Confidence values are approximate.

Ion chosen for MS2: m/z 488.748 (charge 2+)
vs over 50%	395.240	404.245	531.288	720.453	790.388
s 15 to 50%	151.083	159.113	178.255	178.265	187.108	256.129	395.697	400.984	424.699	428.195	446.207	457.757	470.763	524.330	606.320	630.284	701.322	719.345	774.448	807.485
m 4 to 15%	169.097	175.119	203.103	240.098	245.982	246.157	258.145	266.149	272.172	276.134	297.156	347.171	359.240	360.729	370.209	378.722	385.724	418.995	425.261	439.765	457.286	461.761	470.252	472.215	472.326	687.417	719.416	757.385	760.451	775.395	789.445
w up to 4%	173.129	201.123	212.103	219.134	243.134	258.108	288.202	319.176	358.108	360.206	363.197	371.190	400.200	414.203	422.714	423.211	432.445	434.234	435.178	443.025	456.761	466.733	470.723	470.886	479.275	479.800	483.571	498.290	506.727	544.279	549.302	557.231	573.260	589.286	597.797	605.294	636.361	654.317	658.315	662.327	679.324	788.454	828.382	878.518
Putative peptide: SVAGMPATSR (0.99)
Chemical formula: C39H69N13O14S; Calculated monoisotopic mass: 975.4808 Da; Share of listed intensity explained: 27%; Cleavages seen: 7 of 9; Protein: Runt-related transcription factor 3 (RUNX3, Q13761); Location: 293-302; Species: Homo sapiens; Measured neutral mass: 975.481 Da; Residues whose order the peaks leave open: S1-V2, T8-S9
Peak identities: 159.113 a2 | 169.097 b2-H2O | 175.119 y1 | 187.108 b2 | 258.145 b3 | 266.149 y5 2+ | 297.156 b4-H2O | 363.197 y3 | 395.697 y8 2+ | 428.195 b5-H2O | 434.234 y4 | 446.207 b5 | 531.288 y5 | 662.327 y6 | 719.345 y7 | 790.388 y8
Probable second peptide in the scan: PASPVVHIR [z=2] - 256.129 b3 | 288.202 y2 | 425.261 y3 | 524.330 y4 | 720.453 y6 | 807.485 y7 | 878.518 y8

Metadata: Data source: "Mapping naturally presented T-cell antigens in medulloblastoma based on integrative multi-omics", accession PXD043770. The sample was taken from Homo sapiens. The sample: material: brain tumor tissue; clinical group: medulloblastoma; extract: HLA class I immunoprecipitation (W6/32). The peptides were measured without protease digestion. MS/MS on Orbitrap Fusion Lumos, fragmentation by CID.